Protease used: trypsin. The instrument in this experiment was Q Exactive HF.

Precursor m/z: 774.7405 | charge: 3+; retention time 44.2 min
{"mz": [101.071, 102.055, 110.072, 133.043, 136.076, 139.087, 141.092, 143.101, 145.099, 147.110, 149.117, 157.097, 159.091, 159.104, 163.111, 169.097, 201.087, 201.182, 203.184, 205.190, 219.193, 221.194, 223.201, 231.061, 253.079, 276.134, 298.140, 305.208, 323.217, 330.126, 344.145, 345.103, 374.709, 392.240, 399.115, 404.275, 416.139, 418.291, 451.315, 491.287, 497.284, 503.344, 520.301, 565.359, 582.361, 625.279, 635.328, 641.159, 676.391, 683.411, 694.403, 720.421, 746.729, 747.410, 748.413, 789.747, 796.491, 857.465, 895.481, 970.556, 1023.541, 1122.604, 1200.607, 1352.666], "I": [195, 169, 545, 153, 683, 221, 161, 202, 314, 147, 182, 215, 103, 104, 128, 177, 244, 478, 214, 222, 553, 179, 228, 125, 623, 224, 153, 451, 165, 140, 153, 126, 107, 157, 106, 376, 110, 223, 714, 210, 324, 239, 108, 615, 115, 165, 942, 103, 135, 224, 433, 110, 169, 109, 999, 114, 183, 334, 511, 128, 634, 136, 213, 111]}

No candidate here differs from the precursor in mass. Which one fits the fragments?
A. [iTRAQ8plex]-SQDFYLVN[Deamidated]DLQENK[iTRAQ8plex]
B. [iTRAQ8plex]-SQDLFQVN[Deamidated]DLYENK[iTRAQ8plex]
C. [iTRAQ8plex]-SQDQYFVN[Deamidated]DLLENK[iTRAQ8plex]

(B)
Count of matched b and y ions: 6 for A, 14 for B and 6 for C.

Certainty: very likely
Marked peaks: {"101.071": "immonium Q", "102.055": "immonium E", "136.076": "immonium Y", "330.126": "internal-VN[Deamidated]D", "344.145": "internal-N[Deamidated]DL", "392.240": "b1", "451.315": "y1", "520.301": "b2", "565.359": "y2", "635.328": "b3", "676.391": "y3-H2O", "694.403": "y3", "720.421": "a4", "748.413": "b4", "857.465": "y4", "895.481": "b5", "970.556": "y5", "1023.541": "b6", "1122.604": "b7", "1200.607": "y7", "1352.666": "b9"}